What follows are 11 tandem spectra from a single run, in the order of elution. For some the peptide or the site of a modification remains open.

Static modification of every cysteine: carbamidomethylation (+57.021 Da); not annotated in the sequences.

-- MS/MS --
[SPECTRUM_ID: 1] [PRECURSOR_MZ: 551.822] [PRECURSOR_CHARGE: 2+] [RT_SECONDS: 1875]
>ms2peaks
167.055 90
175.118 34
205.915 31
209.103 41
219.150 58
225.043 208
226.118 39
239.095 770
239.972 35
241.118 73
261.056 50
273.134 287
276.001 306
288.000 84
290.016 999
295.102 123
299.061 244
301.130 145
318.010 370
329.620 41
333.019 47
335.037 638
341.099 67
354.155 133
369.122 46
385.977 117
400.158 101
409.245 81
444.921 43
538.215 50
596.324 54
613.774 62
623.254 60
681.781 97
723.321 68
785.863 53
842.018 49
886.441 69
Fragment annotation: 175.118 -> y1 | 409.245 -> b4
Top candidate: TLPPHPLTAR
Conf.: 35%
Measured neutral mass: 1101.629 Da

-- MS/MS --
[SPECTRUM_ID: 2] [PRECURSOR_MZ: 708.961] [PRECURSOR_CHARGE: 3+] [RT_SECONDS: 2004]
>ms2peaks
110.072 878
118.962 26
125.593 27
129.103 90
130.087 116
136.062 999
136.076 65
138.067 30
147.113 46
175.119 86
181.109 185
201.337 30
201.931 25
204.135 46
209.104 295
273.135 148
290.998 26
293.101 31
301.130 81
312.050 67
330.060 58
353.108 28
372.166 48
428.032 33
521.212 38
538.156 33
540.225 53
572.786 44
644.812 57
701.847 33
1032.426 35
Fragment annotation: nothing assigned
Top candidate: no reliable match
Measured neutral mass: 2123.861 Da

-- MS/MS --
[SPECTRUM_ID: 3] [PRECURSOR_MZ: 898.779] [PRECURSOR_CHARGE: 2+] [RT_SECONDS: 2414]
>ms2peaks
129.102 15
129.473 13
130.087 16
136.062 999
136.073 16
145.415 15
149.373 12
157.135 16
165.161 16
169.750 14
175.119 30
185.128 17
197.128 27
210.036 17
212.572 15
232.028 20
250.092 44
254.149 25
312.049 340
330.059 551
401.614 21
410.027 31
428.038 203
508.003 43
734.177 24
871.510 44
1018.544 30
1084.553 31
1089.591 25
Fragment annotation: nothing assigned
Top candidate: unassigned
Measured neutral mass: 1795.543 Da

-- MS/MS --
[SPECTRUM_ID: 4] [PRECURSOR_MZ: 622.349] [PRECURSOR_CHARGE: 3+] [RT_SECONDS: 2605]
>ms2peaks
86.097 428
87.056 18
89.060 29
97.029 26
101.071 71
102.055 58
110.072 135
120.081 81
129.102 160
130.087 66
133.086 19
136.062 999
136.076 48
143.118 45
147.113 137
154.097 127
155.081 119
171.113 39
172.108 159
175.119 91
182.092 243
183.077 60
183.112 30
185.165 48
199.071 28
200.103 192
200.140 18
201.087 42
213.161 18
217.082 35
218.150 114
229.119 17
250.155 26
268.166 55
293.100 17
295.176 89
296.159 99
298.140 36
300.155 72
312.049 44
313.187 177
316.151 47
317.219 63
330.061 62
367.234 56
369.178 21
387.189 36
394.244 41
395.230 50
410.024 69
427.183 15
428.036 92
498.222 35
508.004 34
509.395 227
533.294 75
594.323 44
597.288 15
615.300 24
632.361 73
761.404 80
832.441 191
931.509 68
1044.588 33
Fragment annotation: 147.113 -> y1 | 218.150 -> y2 | 317.219 -> y3 | 533.294 -> y5 | 931.509 -> y8 | 129.102 -> y1-H2O | 130.087 -> y1-NH3 | 200.140 -> y2-H2O | 86.097 -> immonium L/I | 102.055 -> immonium E | 120.081 -> immonium F | 136.076 -> immonium Y
Top candidate: FERKPIYWVLSEVAK
Conf.: 80%
Measured neutral mass: 1864.025 Da

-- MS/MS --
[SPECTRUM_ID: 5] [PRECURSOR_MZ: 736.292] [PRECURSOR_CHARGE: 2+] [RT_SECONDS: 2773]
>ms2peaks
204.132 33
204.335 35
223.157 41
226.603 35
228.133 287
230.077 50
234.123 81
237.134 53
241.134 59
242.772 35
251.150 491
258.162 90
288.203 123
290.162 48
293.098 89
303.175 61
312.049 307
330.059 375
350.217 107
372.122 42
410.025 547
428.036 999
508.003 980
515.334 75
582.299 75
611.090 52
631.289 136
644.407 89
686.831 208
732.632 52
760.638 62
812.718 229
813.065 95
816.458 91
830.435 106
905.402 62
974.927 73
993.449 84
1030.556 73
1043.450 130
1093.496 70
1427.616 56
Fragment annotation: 303.175 -> y2 | 230.077 -> b2
Top candidate: NDDSADDCLYQR
Conf.: 35%
Measured neutral mass: 1470.569 Da

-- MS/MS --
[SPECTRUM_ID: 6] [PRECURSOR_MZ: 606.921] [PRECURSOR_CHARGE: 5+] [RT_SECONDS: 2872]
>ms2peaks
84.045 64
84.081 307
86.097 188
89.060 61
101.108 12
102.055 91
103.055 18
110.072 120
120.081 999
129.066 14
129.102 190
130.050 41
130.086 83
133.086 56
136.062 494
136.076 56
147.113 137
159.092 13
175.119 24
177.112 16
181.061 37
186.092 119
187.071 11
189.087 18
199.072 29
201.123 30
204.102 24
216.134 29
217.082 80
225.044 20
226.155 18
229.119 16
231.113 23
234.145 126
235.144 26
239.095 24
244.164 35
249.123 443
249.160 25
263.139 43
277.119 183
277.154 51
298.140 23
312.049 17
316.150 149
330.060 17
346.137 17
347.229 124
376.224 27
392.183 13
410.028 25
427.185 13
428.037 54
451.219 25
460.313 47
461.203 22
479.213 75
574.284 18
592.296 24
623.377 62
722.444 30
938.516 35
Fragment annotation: nothing assigned
Top candidate: not identified
Measured neutral mass: 3029.569 Da

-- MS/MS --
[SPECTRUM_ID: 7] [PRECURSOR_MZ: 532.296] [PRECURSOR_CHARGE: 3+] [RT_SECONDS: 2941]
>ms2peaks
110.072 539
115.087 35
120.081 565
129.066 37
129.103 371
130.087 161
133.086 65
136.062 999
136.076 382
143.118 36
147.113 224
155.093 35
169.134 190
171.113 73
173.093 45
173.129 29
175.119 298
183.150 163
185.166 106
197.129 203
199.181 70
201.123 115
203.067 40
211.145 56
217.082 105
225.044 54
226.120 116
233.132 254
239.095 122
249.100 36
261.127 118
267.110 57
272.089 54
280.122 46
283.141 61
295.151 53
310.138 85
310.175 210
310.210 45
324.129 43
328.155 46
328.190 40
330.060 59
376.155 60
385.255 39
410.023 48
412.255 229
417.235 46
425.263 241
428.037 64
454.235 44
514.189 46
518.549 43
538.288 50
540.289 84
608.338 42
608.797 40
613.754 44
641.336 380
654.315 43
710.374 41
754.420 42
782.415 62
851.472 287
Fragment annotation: nothing assigned
Top candidate: no peptide assigned
Measured neutral mass: 1593.866 Da

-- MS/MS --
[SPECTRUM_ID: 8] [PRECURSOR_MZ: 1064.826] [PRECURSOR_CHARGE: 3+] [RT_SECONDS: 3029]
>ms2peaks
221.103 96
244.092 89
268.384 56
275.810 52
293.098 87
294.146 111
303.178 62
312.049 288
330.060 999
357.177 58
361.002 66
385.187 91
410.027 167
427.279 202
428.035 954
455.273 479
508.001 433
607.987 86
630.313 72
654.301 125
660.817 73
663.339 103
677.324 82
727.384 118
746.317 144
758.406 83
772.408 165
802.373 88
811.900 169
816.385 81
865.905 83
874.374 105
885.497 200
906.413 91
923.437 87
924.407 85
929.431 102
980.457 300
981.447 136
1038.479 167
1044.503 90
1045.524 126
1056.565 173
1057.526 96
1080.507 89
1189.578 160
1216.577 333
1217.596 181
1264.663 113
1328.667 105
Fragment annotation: 980.457 -> y7 | 816.385 -> y13++ | 981.447 -> b18++ | 1038.479 -> b19++ | 1080.507 -> y18-NH3++
Top candidate: YDYATTSTLTRSSNSLAENHDQQFTWR
Conf.: 60%
Measured neutral mass: 3191.456 Da

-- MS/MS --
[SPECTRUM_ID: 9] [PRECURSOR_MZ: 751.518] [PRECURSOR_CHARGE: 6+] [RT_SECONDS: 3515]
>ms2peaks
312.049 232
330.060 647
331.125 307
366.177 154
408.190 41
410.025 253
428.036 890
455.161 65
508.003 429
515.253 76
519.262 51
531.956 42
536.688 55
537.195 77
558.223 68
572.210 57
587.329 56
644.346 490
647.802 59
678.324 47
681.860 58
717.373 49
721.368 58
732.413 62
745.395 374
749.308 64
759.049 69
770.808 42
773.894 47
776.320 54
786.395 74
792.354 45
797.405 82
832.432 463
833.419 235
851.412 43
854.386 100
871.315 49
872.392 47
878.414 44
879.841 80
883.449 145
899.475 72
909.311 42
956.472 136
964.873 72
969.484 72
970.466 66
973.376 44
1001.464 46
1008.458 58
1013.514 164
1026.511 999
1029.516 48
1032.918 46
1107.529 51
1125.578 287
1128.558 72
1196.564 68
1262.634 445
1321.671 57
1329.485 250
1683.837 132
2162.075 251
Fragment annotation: nothing assigned
Top candidate: unidentified
Measured neutral mass: 4503.064 Da

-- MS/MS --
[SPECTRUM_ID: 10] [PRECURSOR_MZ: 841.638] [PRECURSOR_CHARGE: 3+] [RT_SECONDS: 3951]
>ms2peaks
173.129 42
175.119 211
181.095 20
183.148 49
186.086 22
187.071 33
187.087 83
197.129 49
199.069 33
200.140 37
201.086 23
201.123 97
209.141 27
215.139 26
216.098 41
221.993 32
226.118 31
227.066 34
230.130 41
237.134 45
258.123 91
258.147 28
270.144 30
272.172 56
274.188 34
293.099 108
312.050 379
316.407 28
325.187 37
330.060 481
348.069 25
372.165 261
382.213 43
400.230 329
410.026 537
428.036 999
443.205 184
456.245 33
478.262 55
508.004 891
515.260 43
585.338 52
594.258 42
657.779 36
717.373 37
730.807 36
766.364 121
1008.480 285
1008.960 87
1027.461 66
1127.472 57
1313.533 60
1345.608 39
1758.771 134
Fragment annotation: nothing assigned
Top candidate: none found
Measured neutral mass: 2521.892 Da

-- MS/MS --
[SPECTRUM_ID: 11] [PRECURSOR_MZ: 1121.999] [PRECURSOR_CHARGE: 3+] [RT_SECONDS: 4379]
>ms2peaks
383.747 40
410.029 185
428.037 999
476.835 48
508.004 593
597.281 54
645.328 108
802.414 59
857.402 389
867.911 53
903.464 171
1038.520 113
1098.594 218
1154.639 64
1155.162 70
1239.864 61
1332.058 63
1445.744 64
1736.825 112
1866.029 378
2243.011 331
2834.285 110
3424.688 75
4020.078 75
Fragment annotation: nothing assigned
Top candidate: unidentified
Measured neutral mass: 3362.975 Da

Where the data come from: Proteins were digested with trypsin.